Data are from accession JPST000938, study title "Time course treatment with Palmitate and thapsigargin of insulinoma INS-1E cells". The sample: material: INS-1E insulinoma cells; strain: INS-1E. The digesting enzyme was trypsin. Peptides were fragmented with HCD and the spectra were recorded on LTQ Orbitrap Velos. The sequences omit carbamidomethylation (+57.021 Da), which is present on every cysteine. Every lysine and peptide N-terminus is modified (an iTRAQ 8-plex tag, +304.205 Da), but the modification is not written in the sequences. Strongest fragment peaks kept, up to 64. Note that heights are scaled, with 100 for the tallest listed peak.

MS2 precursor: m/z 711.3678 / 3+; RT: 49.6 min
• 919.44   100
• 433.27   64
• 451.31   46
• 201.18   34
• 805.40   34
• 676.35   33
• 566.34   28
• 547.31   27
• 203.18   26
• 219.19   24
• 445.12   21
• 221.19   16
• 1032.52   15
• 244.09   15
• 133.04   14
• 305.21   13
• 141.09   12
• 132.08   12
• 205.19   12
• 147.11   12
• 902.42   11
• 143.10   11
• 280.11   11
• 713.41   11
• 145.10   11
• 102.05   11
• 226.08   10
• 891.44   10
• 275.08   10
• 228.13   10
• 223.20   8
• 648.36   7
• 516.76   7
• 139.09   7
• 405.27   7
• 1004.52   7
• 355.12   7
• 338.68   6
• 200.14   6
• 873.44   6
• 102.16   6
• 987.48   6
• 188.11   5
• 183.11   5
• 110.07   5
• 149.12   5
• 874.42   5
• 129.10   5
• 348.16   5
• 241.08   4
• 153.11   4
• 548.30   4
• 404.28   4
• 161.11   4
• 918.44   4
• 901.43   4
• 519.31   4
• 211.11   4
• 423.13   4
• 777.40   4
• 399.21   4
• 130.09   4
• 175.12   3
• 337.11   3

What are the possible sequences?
{"QNEENILNCFDK": "almost certain, 99%"}

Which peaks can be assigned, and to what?
919.44 (b5); 433.27 (b1); 451.31 (y1); 805.40 (b4); 676.35 (b3); 566.34 (y2); 547.31 (b2); 1032.52 (b6); 244.09 (NE internal); 133.04 (immonium C(cam)); 305.21 (whole tag); 902.42 (b5-NH3); 713.41 (y3); 102.05 (immonium E); 226.08 (NE-H2O internal); 891.44 (a5); 275.08 (NC internal); 228.13 (NI internal); 648.36 (a3); 405.27 (a1); 1004.52 (a6); 200.14 (NI-CO internal); 873.44 (y4); 987.48 (y5); 548.30 (b2 isotope); 901.43 (b5-H2O); 519.31 (a2); 423.13 (CFD internal); 777.40 (a4)

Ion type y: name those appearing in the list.
y1, y2, y3, y4 and y5.

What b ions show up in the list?
b1, b2, b3, b4, b5 and b6.

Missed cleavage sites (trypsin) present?
Count: 0.

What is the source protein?
Pre-mRNA-processing factor 39 (Prpf39, D4A5S9, Rattus norvegicus), residues 541 to 552.